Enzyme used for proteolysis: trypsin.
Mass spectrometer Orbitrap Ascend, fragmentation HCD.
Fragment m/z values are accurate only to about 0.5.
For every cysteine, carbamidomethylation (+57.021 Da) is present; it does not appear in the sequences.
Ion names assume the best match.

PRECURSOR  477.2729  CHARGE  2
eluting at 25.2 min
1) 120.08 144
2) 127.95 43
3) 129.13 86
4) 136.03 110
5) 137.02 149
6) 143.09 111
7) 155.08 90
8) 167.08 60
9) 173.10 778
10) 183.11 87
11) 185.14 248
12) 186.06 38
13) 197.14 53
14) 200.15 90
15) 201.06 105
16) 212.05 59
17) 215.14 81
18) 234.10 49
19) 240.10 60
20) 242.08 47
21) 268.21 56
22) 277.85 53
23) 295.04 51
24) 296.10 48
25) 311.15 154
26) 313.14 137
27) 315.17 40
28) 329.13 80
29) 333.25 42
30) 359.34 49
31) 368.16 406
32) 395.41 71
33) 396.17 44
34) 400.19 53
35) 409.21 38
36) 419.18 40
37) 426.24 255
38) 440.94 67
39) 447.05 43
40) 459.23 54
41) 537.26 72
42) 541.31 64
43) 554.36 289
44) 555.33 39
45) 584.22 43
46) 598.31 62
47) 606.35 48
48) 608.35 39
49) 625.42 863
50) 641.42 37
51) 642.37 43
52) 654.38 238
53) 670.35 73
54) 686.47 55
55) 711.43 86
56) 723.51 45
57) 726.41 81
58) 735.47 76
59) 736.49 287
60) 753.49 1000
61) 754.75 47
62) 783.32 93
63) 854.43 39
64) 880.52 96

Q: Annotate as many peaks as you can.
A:
y1-H2O 167.08
a2 173.10
b2-H2O 183.11
y1 185.14
b2 201.06
b3-H2O 311.15
y2 313.14
b3 329.13
b4 400.19
y3-NH3 409.21
y3 426.24
y4-NH3 537.26
y4 554.36
y4 isotope 555.33
y5-NH3 608.35
y5 625.42
b6 641.42
y6-NH3 736.49
y6 753.49

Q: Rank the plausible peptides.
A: SLQAQLQR[+10.0083]
Est. probability: 99%

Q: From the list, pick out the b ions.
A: b2, b3, b4 and b6.

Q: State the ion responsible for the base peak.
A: The signal at m/z 753.49 corresponds to y6, namely the last 6 residues (QAQLQR), charge 1+.

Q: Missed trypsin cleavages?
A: It has none.